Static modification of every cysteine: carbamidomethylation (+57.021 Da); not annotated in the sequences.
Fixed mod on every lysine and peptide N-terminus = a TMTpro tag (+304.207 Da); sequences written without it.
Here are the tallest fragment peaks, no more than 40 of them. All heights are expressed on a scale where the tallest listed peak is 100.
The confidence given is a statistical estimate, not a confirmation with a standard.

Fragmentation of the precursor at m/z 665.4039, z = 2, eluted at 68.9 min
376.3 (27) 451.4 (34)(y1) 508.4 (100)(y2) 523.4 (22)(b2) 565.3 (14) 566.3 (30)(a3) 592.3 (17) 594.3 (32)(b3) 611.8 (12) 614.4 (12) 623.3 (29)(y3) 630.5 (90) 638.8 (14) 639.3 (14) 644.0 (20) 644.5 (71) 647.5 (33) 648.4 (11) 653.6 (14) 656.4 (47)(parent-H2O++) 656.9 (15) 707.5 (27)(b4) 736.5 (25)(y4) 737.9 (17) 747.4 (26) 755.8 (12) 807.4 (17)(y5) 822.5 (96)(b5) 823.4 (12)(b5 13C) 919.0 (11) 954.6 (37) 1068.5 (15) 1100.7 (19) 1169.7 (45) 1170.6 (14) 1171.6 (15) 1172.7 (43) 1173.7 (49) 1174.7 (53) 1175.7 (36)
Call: FAAIDGK
Probability: 0.85
Competing matches: AFAIDGK [0.15]
These differ by one swap of neighbours.
Mods: only the fixed ones | Share of listed intensity explained: 38% | Organism: Streptomyces formicae | Observed mass: 1328.793 Da | Termini: one end was not made by the enzyme | Order not fixed by the main ion series: F1-A2

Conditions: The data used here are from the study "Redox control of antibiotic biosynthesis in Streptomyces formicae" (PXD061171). The sample was prepared from Streptomyces formicae. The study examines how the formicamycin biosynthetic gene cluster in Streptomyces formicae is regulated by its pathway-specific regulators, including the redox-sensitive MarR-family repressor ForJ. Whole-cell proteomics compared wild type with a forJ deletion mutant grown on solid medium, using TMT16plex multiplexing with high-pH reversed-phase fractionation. Sample details: material: whole-cell biomass; medium: SFM agar; time: 5 days growth. Digestion of the proteins employed trypsin. Tandem mass spectra were obtained on Orbitrap Eclipse by means of CID fragmentation. Fragment tolerance: 0.5 m/z.